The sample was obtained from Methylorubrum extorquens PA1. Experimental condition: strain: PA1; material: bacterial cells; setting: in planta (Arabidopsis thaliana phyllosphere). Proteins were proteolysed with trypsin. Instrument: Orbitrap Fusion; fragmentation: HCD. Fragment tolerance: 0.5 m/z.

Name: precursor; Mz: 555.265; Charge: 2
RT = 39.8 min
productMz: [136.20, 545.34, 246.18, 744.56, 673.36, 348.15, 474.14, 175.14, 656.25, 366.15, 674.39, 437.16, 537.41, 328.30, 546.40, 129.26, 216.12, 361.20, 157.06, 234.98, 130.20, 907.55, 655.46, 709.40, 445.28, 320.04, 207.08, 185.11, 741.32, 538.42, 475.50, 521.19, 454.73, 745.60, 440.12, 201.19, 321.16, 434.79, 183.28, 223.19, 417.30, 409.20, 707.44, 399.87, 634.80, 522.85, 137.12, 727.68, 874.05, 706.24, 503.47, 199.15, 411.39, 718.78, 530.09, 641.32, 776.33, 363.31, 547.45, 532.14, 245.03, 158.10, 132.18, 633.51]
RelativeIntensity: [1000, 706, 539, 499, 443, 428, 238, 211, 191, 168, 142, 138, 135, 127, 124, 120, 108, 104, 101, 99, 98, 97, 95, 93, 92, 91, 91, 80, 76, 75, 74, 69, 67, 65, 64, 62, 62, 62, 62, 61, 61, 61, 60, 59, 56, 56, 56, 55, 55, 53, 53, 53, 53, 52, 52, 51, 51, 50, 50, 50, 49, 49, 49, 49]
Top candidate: DSYAQALDAR (confidence 99%)
Modifications: none; Molecular formula: C46H72N14O18; Calculated mass: 1108.5149 Da; Intensity explained: 63%; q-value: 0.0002; Source protein: Peptide methionine sulfoxide reductase MsrA (msrA, A0A1S1P4F3); Residues: 158-167; Protein's organism: Methylorubrum extorquens
Identified fragments:
- imm. Y, 136.20
- y5, 545.34
- y2, 246.18
- y7, 744.56
- y6, 673.36
- b3-H2O, 348.15
- y4, 474.14
- y1 or a2, 175.14
- b3, 366.15
- y6 M+1, 674.39
- b4, 437.16
- y6-H2O^2+, 328.30
- y3, 361.20
- y1-H2O, 157.06
- y8, 907.55
- y6-H2O, 655.46
- y8-H2O^2+, 445.28
- b2-H2O, 185.11
- y7 M+1, 745.60
- a4, 409.20